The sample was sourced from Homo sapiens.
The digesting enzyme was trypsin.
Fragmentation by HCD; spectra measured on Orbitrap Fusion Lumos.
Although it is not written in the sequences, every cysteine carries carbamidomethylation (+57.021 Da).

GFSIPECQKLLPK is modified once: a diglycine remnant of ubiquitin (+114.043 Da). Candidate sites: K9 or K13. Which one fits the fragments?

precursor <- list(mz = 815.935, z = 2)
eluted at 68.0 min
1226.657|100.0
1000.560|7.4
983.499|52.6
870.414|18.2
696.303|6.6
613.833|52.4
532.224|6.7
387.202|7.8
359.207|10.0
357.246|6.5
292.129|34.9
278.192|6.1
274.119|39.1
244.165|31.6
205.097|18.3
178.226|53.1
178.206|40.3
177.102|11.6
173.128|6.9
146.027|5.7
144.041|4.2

The observation of y2 at 244.165 and y3 at 357.246 is consistent with K9 and inconsistent with K13. The peptide is GFSIPECQK[+114.0429]LLPK; the site is K9.

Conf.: very high
Peaks accounted for: 1226.657 is y9, 613.833 is y9^2, 274.119 is b3-H2O, 292.129 is b3, 244.165 is y2, 205.097 is b2, 870.414 is int. PECQK[+114.0429]L, 177.102 is a2, 387.202 is b4-H2O, 1000.560 is y7, 357.246 is y3